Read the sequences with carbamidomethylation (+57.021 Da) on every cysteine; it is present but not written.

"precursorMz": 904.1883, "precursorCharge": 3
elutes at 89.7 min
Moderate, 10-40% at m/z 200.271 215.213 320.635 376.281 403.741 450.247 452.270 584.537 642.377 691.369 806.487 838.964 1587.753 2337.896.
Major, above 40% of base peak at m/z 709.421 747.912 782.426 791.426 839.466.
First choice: GALAHPGRPPPTSAALSLLPPPPPAKK(lac)
Chance of being right: 25%
Other possibilities: GALAHPGRPPPTSAALSLLPPPPPAK(lac)K, probability 15%; none of these, probability 60%
Explained peaks (first sequence):
- b17-H2O++, 782.426
- y6+, 709.421
- b17++, 791.426
- b16++, 747.912
- b9-H2O+, 839.466
- b15++, 691.369
- b18-H2O++, 838.964
- y8++, 452.270
- b5+, 450.247
- y7+, 806.487
- y7++, 403.741

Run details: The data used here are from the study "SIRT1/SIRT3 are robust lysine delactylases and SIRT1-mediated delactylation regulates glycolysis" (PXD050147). The material is from Homo sapiens. Conditions of this sample: strain: HepG2; material: cells; health: hepatoblastoma; genotype: wild type; extract: lysine lactylation peptide enrichment (pan anti-Kla). The peptides result from digestion with trypsin. Peptides were fragmented with HCD and the spectra were recorded on Q Exactive HF.